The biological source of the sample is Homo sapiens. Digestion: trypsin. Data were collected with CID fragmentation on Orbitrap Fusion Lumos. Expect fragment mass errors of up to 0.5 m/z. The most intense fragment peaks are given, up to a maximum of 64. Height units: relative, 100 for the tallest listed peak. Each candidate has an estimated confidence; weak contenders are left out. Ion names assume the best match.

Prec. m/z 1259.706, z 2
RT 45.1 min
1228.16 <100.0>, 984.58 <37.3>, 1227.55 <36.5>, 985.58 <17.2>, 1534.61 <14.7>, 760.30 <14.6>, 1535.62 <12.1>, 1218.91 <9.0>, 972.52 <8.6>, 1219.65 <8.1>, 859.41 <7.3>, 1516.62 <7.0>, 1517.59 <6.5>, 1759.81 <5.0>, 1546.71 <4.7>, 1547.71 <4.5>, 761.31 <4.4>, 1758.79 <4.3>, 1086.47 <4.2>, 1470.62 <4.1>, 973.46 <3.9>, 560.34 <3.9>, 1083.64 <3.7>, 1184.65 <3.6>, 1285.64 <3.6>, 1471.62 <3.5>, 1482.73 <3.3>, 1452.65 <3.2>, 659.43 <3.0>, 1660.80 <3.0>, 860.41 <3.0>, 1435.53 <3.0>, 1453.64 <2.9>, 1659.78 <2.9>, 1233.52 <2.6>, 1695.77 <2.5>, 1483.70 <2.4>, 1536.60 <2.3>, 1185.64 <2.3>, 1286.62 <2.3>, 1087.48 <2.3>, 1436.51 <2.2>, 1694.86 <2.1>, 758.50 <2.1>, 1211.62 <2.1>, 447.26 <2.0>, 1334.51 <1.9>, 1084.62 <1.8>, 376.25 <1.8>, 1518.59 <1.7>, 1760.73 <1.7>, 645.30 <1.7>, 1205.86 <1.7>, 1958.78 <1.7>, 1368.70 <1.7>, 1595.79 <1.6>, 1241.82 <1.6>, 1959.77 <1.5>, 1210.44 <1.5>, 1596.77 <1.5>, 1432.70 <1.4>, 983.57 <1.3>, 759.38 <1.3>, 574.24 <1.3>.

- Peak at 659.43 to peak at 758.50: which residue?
  They sit 99.07 apart, and that matches valine (V) (residue mass 99.07).

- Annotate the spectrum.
  376.25 y1
447.26 y2
560.34 y3
574.24 b3
645.30 b4
659.43 y4
758.50 y5
759.38 y5 13C
760.30 b5
761.31 b5 13C
859.41 b6
860.41 b6 13C
972.52 b7
973.46 b7 13C
984.58 y7
985.58 y7 13C
1083.64 y8
1084.62 y8 13C
1086.47 b8
1087.48 b8 13C
1184.65 y9
1185.64 y9 13C
1233.52 b9
1285.64 y10
1286.62 y10 13C
1334.51 b10
1435.53 b11
1436.51 b11 13C
1516.62 b12-H2O
1534.61 b12
1535.62 b12 13C
1546.71 y12
1547.71 y12 13C
1659.78 y13
1660.80 y13 13C

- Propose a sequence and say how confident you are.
  [+229.1629]-TWGADVINM[+15.9949]TTVPEVVLAK[+229.1629]
How sure: 99%
Lower-ranked matches: none